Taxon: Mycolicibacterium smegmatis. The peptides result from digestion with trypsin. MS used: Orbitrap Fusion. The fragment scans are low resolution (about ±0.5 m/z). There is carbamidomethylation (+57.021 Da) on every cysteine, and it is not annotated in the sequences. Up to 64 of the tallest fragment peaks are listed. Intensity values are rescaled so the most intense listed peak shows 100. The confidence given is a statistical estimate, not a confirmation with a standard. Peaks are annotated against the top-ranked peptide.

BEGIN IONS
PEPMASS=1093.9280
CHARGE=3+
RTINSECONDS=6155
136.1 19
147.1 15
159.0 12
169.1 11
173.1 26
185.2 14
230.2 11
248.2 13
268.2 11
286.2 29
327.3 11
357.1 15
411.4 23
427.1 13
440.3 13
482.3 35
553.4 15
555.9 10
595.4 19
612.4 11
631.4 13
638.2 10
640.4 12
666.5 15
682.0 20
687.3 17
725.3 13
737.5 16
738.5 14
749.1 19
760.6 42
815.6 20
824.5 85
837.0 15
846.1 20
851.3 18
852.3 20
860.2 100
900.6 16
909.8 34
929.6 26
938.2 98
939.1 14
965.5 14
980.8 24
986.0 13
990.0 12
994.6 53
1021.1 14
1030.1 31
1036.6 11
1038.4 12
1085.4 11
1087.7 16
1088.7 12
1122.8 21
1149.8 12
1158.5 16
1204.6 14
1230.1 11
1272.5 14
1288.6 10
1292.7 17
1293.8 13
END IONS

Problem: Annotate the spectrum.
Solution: y1 +K (147.1), y2 +T (248.2), y3 +Y (411.4), y4 +A (482.3), y5 +I (595.4), y6 +A (666.5), y7 +A (737.5), y8 +D (852.3), y9 +L (965.5), y10 +A (1036.6), y13 +AQG (1292.7), b2 +TA (173.1), b3 +L (286.2), b4 +A (357.1), b15++ (760.6), b16++ +Q (824.5), b17++ +A (860.2), b18++ +V (909.8), b19++ +G (938.2), b20++ +I (994.6), b21++ +A (1030.1), b23++ +QG (1122.8), b23+++ (749.1), b24++ +A (1158.5), b26++ +LD (1272.5), b3-H2O (268.2), b5-H2O (440.3), b6-H2O (553.4), b16-H2O++ (815.6), b18-H2O++ (900.6), b21-H2O++ (1021.1), immonium Y (136.1), y13 isotope (1293.8)

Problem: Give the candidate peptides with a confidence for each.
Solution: TALATLDHTRPTIGAQAVGIAQGALDAAIAYTK, 99%

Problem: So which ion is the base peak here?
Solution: m/z 860.2: b17++, the first 17 residues (TALATLDHTRPTIGAQA), charge 2+.

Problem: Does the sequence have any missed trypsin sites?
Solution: Zero missed sites.